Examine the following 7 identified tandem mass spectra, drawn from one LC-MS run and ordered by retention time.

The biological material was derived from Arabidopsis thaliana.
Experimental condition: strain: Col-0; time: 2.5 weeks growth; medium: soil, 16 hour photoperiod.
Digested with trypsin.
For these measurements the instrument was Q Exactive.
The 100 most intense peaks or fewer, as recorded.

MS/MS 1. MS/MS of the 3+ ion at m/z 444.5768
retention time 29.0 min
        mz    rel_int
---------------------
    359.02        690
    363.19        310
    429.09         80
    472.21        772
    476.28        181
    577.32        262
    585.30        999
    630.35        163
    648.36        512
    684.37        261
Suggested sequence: AREDLVATLSEK [confident, 99%]
Precursor neutral mass: 1330.709 Da
Annotation: y(3) +SEK at 363.19, y(4) +L at 476.28, y(5) +T at 577.32, y(6) +A at 648.36, b(4) at 472.21, b(5) +L at 585.30, b(6) +V at 684.37, y(6)-H2O at 630.35

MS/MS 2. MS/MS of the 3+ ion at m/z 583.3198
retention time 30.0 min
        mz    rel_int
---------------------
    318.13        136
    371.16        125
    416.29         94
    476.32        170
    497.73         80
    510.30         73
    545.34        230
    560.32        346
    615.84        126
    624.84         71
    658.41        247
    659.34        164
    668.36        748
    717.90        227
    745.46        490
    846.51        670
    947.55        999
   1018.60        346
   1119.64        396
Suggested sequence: EALVSETATTSIELKR [confident, 99%]
Precursor neutral mass: 1746.938 Da
Annotation: y(3) +LKR at 416.29, y(4) +E at 545.34, y(6) +SI at 745.46, y(7) +T at 846.51, y(8) +T at 947.55, y(9) +A at 1018.60, y(10) +T at 1119.64, y(10)++ at 560.32, y(11)++ +E at 624.84, y(12)++ +S at 668.36, y(13)++ +V at 717.90, y(11)-H2O++ at 615.84, internal SET at 318.13

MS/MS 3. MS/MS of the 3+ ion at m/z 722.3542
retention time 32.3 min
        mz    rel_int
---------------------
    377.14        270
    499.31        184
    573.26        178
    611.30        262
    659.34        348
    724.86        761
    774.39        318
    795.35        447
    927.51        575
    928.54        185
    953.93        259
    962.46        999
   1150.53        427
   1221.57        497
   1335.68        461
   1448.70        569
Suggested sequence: IQNDFVNLANQLHSSHGDR [fairly confident, 90%]
Precursor neutral mass: 2164.041 Da
Annotation: y(7) at 795.35, y(10) +NQL at 1150.53, y(11) +A at 1221.57, y(11)++ at 611.30, y(13) +NL at 1448.70, y(13)++ at 724.86, y(14)++ +V at 774.39, y(17)++ +NDF at 962.46

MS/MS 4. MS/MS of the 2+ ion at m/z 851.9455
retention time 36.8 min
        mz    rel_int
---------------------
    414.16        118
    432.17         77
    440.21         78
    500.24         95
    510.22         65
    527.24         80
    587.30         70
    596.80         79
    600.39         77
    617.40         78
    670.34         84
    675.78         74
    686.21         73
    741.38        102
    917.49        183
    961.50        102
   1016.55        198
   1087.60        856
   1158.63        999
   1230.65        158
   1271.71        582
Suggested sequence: SSAGELAAVQEELALSK [fairly confident, 90%]
Precursor neutral mass: 1701.876 Da
Annotation: y(8) at 917.49, y(9) +V at 1016.55, y(10) +A at 1087.60, y(11) +A at 1158.63, y(12) +L at 1271.71, b(5) at 432.17, b(5)-H2O at 414.16, b(6)-H2O at 527.24

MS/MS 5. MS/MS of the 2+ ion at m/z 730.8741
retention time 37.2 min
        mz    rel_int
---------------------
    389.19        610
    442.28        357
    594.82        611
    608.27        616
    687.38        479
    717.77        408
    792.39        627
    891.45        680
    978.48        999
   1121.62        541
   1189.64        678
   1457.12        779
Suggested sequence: GQSPISVAINEMSK [fairly confident, 90%]
Precursor neutral mass: 1459.734 Da
Annotation: y(5) at 608.27, y(7) +AI at 792.39, y(8) +V at 891.45, y(9) +S at 978.48, y(11)++ +PI at 594.82

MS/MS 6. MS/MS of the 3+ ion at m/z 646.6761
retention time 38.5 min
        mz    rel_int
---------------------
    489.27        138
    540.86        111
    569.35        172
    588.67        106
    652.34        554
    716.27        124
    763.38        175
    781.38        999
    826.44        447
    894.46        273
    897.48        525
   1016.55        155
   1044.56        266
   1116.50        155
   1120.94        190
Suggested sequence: RIEAVAGEAFIEYINSR [fairly confident, 90%]
Precursor neutral mass: 1937.006 Da
Annotation: y(4) at 489.27, y(5) +Y at 652.34, y(6) +E at 781.38, y(7) +I at 894.46, b(5) at 569.35, b(8) +AGE at 826.44, b(9) +A at 897.48, b(10) +F at 1044.56, y(6)-H2O at 763.38, a(10) at 1016.55

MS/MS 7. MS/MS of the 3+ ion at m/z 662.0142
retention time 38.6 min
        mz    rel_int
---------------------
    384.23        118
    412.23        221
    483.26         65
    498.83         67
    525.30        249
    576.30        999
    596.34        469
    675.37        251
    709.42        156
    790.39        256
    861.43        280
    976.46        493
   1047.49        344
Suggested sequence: DIPSGGIIALADADVPTSGSK [fairly confident, 90%]
Precursor neutral mass: 1983.021 Da
Annotation: y(6) at 576.30, y(7) +V at 675.37, y(8) +D at 790.39, y(9) +A at 861.43, y(10) +D at 976.46, y(11) +A at 1047.49, internal PSGGII at 525.30